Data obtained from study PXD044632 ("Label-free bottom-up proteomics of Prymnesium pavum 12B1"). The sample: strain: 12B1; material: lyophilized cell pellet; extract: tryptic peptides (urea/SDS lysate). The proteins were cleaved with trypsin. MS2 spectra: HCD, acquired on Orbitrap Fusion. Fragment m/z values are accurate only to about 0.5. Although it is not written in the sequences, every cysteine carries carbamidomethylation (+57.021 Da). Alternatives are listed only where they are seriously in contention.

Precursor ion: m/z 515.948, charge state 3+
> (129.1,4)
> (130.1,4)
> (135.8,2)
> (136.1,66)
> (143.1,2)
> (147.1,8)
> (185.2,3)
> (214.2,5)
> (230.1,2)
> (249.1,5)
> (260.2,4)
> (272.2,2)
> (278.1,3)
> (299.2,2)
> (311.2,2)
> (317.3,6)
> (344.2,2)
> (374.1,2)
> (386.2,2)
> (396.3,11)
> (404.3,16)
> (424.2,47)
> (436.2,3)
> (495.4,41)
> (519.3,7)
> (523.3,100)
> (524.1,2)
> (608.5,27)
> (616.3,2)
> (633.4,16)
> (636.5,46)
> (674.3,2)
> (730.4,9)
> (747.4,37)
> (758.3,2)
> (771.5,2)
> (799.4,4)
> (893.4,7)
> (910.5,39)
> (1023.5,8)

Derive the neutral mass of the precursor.
Subtract 1.00728 from the m/z and multiply the result by 3: 1544.822 Da.

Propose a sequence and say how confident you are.
RGPLVIYNNDSGIK (confident, 99%)

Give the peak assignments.
147.1: y1; 260.2: y2; 404.3: y4; 519.3: y5; 633.4: y6; 747.4: y7; 374.1: y7 2+; 910.5: y8; 1023.5: y9; 214.2: b2; 311.2: b3; 424.2: b4; 523.3: b5; 636.5: b6; 799.4: b7; 130.1: y1-NH3; 299.2: y3-H2O; 386.2: y4-H2O; 616.3: y6-NH3; 730.4: y7-NH3; 893.4: y8-NH3; 396.3: a4; 495.4: a5; 608.5: a6; 136.1: imm Y; 524.1: b5 iso1

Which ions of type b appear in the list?
b2, b3, b4, b5, b6 and b7.